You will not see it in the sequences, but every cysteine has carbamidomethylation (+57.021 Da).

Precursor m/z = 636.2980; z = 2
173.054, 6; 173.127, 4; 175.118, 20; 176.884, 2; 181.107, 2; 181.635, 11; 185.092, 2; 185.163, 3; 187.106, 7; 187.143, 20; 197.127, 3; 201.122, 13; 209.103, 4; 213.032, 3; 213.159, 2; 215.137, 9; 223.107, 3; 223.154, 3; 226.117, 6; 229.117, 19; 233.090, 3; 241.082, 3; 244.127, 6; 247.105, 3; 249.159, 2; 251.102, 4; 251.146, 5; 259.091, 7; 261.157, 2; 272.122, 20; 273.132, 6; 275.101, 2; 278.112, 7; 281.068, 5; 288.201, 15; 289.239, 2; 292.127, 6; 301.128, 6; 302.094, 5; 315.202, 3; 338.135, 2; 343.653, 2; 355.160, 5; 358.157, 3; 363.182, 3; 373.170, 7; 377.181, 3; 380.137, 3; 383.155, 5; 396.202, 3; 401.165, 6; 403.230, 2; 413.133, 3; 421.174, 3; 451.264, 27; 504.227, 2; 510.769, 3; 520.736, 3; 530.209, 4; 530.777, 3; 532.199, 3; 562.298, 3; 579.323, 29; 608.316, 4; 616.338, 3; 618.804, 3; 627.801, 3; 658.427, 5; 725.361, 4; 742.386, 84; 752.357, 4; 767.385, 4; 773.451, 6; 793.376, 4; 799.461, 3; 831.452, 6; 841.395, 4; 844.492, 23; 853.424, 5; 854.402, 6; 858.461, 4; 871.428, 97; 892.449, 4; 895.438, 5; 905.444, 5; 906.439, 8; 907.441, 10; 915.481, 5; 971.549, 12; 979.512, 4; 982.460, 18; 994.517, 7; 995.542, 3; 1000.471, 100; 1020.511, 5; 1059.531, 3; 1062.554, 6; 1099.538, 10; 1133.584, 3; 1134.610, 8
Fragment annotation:
175.118 → y1
288.201 → y2
451.264 → y3
579.323 → y4
742.386 → y5
871.428 → y6
1000.471 → y7
1099.538 → y8
173.054 → b2
272.122 → b3
401.165 → b4
530.209 → b5
562.298 → y4-17
725.361 → y5-17
363.182 → y5-17(2+)
853.424 → y6-18
854.402 → y6-17
982.460 → y7-18
383.155 → b4-18
244.127 → a3
373.170 → a4
201.122 → internal VE-28
229.117 → internal VE
241.082 → internal EE-18
259.091 → internal EE
292.127 → internal YQ
358.157 → internal VEE
Candidates, best first:
1. GDVEEYQYLR, confident
Modified residues: none; Theoretical neutral mass: 1270.5830 Da; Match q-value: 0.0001; Protein: Alpha,alpha-trehalose-phosphate synthase [UDP-forming] 56 kDa subunit (TPS1, Q00764); Protein positions: 332-341; Observed mass: 1270.581 Da; Stretches of unproven order: G1-D2

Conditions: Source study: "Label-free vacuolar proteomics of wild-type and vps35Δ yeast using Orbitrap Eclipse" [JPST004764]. Material from Saccharomyces cerevisiae was analysed. Sample details: strain: BY4741; material: isolated vacuoles; genotype: vps35 deletion; time: stationary phase. Enzyme used for proteolysis: trypsin. Acquisition: HCD on Orbitrap Eclipse.